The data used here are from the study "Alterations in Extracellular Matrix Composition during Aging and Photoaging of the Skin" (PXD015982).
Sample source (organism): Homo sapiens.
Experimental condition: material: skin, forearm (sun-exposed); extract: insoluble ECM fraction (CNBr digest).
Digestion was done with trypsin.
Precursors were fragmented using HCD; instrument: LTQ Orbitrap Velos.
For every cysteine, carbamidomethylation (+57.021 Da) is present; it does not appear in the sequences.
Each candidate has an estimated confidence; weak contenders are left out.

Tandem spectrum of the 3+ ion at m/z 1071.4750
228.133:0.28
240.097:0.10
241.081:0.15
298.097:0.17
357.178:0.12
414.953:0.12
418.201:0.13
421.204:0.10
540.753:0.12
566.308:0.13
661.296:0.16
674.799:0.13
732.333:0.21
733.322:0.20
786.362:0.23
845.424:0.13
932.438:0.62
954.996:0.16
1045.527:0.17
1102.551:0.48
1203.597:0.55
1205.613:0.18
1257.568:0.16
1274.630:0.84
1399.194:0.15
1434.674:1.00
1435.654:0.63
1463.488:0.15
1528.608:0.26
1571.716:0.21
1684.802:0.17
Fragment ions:
y3 +QDR	418.201
y5 +NE	661.296
y6 +A	732.333
y7 +L	845.424
y8 +S	932.438
y9 +I	1045.527
y10 +G	1102.551
y11 +T	1203.597
y12 +A	1274.630
y13 +C	1434.674
y14 +H	1571.716
y14²⁺	786.362
y15 +L	1684.802
b2 +VQ	228.133
b3 +E	357.178
b12	1528.608
internal CH	298.097
Proposed peptide: VQEQCCHSQLEELHCATGISLANEQDR
Match confidence: firm, 99%
PTMs: only the fixed ones
Formula: C128H206N42O49S3
Theoretical neutral mass: 3211.4081 Da
Bond coverage: 14 of 26
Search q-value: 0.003
Protein: Fibulin-1 (FBLN1, P23142)
Location: 64-90
Species: Homo sapiens
Observed mass: 3211.403 Da
Specificity: one end was not made by the enzyme